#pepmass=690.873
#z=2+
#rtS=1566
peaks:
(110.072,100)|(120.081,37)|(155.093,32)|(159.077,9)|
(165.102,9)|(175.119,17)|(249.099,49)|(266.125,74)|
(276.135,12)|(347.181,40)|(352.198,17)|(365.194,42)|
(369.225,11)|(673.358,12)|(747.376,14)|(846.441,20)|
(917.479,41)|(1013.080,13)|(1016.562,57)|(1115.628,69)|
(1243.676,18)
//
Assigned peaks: 175.119 y1+ +R | 369.225 y3+ +PP | 747.376 y6+ +YSQ | 846.441 y7+ +V | 917.479 y8+ +A | 1016.562 y9+ +V | 1115.628 y10+ +V | 1243.676 y11+ +Q | 266.125 b2+ +HQ | 365.194 b3+ +V | 352.198 y3-NH3+ | 249.099 b2-NH3+ | 347.181 b3-H2O+ | 110.072 H immonium
Leading candidate: HQVVAVYSQPPR (prob. 99%)
PTMs: none
Backbone bonds with an ion: 8 of 11
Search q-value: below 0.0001
From protein: Methionyl-tRNA formyltransferase (fmt, A1AZR0)
Organism: Paracoccus denitrificans
Neutral mass: 1379.731 Da
Stretches of unproven order: Y7-Q9

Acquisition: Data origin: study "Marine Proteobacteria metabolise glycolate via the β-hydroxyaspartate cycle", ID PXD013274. Material from Paracoccus denitrificans PD1222 was analysed. Conditions of this sample: strain: PD1222; material: cells; time: mid-exponential phase; extract: SDS lysate, tryptic peptides (SP3). Protein digestion was performed with trypsin. Measured on Q Exactive.